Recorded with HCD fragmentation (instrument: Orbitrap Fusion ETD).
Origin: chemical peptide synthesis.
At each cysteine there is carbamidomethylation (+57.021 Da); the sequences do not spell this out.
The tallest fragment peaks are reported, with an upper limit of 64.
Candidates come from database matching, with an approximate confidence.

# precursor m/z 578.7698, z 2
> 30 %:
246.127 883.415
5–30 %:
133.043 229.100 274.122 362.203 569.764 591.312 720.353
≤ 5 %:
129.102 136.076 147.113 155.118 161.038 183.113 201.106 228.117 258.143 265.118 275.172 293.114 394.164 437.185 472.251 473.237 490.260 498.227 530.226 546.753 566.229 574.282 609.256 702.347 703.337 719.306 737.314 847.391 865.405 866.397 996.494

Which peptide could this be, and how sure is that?
CIYETQSQK
Reliability: 0.99

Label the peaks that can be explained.
  129.102 y1-H2O
  133.043 a1
  136.076 immonium Y
  147.113 y1
  246.127 a2
  258.143 y2-NH3
  265.118 internal YE-CO
  274.122 b2
  275.172 y2
  293.114 internal YE
  362.203 y3
  394.164 internal YET
  437.185 b3
  472.251 y4-H2O
  473.237 y4-NH3
  490.260 y4
  566.229 b4
  569.764 parent-H2O 2+
  574.282 y5-NH3
  591.312 y5
  702.347 y6-H2O
  720.353 y6
  865.405 y7-H2O
  866.397 y7-H2O 13C
  883.415 y7
  996.494 y8